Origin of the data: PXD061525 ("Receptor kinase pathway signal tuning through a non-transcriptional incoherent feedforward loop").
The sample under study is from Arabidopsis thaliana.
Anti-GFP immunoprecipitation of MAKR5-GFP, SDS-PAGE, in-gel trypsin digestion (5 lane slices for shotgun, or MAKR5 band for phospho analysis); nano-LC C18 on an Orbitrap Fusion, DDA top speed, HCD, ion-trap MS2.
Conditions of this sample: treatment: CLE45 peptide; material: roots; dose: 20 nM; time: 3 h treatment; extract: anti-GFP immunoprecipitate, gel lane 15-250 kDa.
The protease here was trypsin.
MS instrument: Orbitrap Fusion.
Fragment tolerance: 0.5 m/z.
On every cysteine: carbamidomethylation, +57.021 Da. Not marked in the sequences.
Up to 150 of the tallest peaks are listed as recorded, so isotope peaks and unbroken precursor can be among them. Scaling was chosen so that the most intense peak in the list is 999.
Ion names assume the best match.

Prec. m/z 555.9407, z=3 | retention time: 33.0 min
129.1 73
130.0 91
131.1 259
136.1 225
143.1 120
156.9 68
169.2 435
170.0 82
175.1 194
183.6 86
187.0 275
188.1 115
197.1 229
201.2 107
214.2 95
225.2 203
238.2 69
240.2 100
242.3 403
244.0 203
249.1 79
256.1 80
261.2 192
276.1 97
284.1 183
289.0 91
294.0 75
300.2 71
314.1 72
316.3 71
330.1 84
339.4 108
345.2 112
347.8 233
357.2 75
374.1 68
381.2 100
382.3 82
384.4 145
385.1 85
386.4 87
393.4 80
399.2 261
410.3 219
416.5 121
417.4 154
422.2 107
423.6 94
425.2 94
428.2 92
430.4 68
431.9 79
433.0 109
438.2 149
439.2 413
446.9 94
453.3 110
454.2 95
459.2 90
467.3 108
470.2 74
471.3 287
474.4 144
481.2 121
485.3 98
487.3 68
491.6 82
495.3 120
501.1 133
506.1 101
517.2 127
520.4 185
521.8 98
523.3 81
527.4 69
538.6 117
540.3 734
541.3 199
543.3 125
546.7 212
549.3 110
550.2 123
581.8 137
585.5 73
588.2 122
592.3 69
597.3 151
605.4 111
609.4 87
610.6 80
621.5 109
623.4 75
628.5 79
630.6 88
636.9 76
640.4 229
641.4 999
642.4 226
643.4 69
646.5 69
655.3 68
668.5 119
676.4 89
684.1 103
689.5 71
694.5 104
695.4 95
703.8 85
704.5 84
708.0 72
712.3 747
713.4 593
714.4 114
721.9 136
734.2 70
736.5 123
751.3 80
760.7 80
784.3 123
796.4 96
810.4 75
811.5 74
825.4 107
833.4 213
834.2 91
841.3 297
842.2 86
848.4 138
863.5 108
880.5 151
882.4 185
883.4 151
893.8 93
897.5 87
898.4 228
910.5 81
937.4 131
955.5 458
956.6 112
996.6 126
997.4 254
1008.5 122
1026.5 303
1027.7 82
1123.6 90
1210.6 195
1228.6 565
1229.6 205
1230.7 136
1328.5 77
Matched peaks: 175.1 y1 +R | 276.1 y2 +T | 439.2 y3 +Y | 540.3 y4 +T | 641.4 y5 +T | 712.3 y6 +A | 898.4 y8 +GE | 955.5 y9 +G | 1026.5 y10 +A | 1228.6 y12 +SD | 242.3 b2 +LQ | 438.2 b4 +PV | 640.4 b6 +SD | 825.4 b9 +AGG | 655.3 y13-H2O^2+ | 225.2 b2-NH3 | 214.2 a2 | 136.1 imm(Y) | 541.3 y4 iso1 | 642.4 y5 iso1 | 956.6 y9 iso1 | 1027.7 y10 iso1 | 1229.6 y12 iso1
Top hit: LQPVSDAGGEATTYTR [99%]
Theoretical neutral mass: 1664.8006 Da | Error: -0.2 ppm | Bond coverage: 12 of 15 | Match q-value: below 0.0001 | Neutral mass: 1664.800 Da